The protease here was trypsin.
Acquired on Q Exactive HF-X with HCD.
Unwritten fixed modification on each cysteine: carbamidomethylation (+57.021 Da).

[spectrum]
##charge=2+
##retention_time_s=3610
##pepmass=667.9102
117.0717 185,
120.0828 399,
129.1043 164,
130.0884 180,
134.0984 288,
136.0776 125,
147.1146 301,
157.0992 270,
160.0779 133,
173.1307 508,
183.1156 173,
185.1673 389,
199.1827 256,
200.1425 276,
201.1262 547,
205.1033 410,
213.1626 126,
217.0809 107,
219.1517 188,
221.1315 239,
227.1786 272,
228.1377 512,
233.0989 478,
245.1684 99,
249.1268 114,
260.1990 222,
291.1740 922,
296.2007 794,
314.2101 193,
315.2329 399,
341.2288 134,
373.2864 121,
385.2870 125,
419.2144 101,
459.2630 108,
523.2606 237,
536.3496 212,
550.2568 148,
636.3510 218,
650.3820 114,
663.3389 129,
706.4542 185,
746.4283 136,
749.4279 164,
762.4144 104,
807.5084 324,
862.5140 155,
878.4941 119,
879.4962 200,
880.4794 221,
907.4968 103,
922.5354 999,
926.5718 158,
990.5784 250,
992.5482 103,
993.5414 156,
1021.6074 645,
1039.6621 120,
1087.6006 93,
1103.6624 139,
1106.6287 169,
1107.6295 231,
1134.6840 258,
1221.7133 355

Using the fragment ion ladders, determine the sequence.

The precursor ion (m/z 667.9102, charge 2+) has a neutral mass of 1333.806 Da.

For the y series, read from the C-terminus and start from water plus a proton (19.018):
y1 147.1146: +128.0968 = K
y2 260.1990: +113.0844 = L/I
y3 373.2864: +113.0874 = L/I
y4 536.3496: +163.0632 = Y
y6 706.4542: +170.1046 = tentatively A + V, or G + L/I, order unknown
y7 807.5084: +101.0542 = T
y8 922.5354: +115.0270 = D
y9 1021.6074: +99.0720 = V
y10 1134.6840: +113.0766 = L/I
y11 1221.7133: +87.0293 = S
Spacing between the final y ion and MH+: 113.10 = L/I

b ladder, read from the N-terminal end, beginning with a proton (1.007):
b2 201.1262: +200.1189 = tentatively L/I + S, or T + V, order unknown
b3 314.2101: +113.0839 = L/I

From these steps alone: LSLVDT[170.1046 Da]YLLK. L = Leu or Ile.

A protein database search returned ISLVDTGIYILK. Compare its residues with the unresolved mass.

GI weighs 170.106, for the gap of 170.1046.
The peptide's calculated mass is 1333.786 Da.

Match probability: 99%
Peak assignments:
  147.11 y1
  260.20 y2
  373.29 y3
  536.35 y4
  706.45 y6
  807.51 y7
  922.54 y8
  1021.61 y9
  1134.68 y10
  1221.71 y11
  201.13 b2
  314.21 b3
  129.10 y1-H2O
  130.09 y1-NH3
  183.12 b2-H2O
  296.20 b3-H2O
  173.13 a2
  136.08 imm. Y
Probable second peptide in the scan: TMIGALLLGATM[Oxidation]K/2 at m/z 668.38, with b2 233.10, y5 523.26, y7 749.43, y8 862.51, y10 990.58, y11 1103.66